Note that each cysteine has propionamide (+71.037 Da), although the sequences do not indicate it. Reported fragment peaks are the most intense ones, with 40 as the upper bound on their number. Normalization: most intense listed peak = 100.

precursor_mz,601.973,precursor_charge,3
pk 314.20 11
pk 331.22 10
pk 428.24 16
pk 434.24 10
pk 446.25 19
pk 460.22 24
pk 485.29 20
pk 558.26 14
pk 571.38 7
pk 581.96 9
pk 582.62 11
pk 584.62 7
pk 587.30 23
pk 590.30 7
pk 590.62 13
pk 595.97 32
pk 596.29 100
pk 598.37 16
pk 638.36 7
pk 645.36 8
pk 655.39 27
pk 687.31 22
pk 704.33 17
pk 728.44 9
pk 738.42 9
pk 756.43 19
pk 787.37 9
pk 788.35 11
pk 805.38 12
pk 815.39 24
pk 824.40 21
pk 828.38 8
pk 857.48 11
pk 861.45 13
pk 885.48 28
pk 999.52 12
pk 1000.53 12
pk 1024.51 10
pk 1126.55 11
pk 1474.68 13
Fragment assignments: y2+ +RR (331.22), y3+ +N(deam) (446.25), y5+ +EE (704.33), y6+ +T (805.38), y7++ +N (460.22), y14++ (824.40), b4+ (485.29), b5+ +I (598.37), b6+ +G (655.39), b7+ +T (756.43), b8+ +E (885.48), b9+ +N (999.52), b14++ (815.39), y2-NH3+ (314.20), y3-H2O+ (428.24), y4-NH3+ (558.26), y5-NH3+ (687.31), y6-H2O+ (787.37), y6-NH3+ (788.35), b6-NH3+ (638.36), b7-H2O+ (738.42), b8-H2O++ (434.24), a7+ (728.44), a8+ (857.48), prec-H2O+++ (595.97), prec-NH3+++ (596.29), b9+ iso1 (1000.53)
Suggested sequence: RLQSIGTENTEEN(deam)RR
Est. probability: 90%
Runners-up: RLQSIGTENTEENR(cit)R (5%)
Modifications: deamidation on N13
Chemical formula: C71H122N26O29
Calculated monoisotopic mass: 1802.8871 Da
Share of listed intensity explained: 79%
Backbone bonds with an ion: 11 of 14
Protein: Fructose-bisphosphate aldolase A (ALDOA, P04075)

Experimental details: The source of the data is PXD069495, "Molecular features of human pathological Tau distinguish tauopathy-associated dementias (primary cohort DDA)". Species: Homo sapiens. Sample details: material: cerebral cortex; clinical group: Alzheimer disease; extract: sarkosyl-insoluble fraction. Cleavage enzyme: trypsin. Source instrument: timsTOF Pro.